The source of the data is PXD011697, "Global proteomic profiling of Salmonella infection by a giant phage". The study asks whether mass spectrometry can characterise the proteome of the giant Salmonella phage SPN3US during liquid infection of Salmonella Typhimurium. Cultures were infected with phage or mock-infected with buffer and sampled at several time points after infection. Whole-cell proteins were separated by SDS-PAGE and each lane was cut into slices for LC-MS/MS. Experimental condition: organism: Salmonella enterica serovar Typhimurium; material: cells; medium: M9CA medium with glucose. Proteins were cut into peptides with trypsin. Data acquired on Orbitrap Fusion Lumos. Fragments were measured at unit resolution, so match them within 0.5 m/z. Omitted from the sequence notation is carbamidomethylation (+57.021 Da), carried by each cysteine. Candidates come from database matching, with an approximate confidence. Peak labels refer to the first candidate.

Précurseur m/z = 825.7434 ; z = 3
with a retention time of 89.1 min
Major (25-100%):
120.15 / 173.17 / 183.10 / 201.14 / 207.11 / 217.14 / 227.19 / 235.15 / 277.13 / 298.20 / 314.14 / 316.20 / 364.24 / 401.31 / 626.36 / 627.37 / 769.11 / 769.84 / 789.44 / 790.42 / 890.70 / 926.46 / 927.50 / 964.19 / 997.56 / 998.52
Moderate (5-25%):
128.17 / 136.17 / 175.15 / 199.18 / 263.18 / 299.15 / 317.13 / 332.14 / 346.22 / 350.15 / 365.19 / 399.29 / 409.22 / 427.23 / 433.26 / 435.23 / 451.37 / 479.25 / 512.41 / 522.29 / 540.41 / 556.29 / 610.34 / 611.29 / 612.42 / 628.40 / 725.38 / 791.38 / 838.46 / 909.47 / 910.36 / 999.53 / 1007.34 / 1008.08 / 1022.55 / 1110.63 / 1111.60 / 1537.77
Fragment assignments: 120.15 -> immonium F, 136.17 -> immonium Y, 173.17 -> a2, 175.15 -> y1, 183.10 -> b2-H2O, 201.14 -> b2, 298.20 -> b3-H2O, 316.20 -> b3, 401.31 -> y3, 435.23 -> a4, 522.29 -> a5, 626.36 -> y5, 627.37 -> y5 isotope, 769.11 -> y13++, 789.44 -> y6, 909.47 -> y7-NH3, 910.36 -> y7-NH3 isotope, 926.46 -> y7, 997.56 -> y8, 1007.34 -> y17++, 1110.63 -> y9
Ranked matches:
* VTDFSFELPESLIAHYPQPER - near certain
Mods: none | Precursor mass error: -1.4 ppm | Cleavages seen: 11 of 20 | Neutral mass: 2474.208 Da